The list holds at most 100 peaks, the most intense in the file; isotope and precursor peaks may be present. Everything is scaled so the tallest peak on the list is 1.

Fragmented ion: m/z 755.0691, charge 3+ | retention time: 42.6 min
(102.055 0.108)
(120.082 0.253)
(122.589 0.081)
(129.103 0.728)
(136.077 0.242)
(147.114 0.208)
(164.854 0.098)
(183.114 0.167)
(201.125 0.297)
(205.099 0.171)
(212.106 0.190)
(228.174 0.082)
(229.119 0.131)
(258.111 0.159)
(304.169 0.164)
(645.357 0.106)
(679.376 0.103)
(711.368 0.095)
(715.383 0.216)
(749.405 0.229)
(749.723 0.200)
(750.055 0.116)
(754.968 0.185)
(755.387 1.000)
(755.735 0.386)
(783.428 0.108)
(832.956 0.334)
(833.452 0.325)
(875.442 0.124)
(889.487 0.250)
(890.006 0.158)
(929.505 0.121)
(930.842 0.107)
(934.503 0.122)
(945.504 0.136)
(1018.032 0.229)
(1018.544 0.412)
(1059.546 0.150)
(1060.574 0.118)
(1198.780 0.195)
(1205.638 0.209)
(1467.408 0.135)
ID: EVEQITFKVEGKTEGELGAAK - 0.90
Formula: C99H163N25O35
Protein's organism: Acididesulfobacillus acetoxydans
Residues the ladder does not order: E1-V2, E3-Q4, T6-E10, G11-K12, T13-E14, G15-A20
Ions assigned:
a1	102.055
imm. F	120.082
y1-18	129.103
y1	147.114
a2	201.125
b2	229.119
y7	645.357
precursor-17^3+	749.405
y16^2+	832.956
y16^2+ M+1	833.452
y9	875.442
y17^2+	889.487
y19^2+	1018.032
y11	1060.574

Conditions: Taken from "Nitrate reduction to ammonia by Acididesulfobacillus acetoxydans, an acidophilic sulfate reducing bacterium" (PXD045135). Derived from Acididesulfobacillus acetoxydans. The digest was prepared with trypsin. Instrument: Orbitrap Exploris 480; fragmentation: HCD.